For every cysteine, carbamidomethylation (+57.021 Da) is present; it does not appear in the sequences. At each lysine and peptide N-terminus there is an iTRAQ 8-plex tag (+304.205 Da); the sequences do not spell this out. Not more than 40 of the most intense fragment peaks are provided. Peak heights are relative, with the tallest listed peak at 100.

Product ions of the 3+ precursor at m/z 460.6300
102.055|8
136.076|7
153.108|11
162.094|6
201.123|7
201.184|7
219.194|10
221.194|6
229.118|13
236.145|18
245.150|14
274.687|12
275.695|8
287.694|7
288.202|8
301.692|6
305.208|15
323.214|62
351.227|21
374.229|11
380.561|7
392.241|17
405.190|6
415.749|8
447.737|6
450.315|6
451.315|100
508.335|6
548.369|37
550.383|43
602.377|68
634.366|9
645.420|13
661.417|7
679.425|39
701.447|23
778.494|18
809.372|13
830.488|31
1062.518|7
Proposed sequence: VPTVEVK (fair)
Neutral mass: 1378.868 Da
Fragment ions: y1 at 451.315 | y2 at 550.383 | y2(2+) at 275.695 | y3 at 679.425 | y4 at 778.494 | b3 at 602.377 | b4 at 701.447 | b5 at 830.488 | y3-H2O at 661.417 | internal TV at 201.123 | internal VE at 229.118 | E immonium at 102.055 | intact tag at 305.208

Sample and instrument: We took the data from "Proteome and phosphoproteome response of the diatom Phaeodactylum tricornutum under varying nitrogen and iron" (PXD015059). The sample analysed here came from Phaeodactylum tricornutum. Conditions of this sample: material: cells. The digest was prepared with trypsin. The data come from LTQ Orbitrap Velos.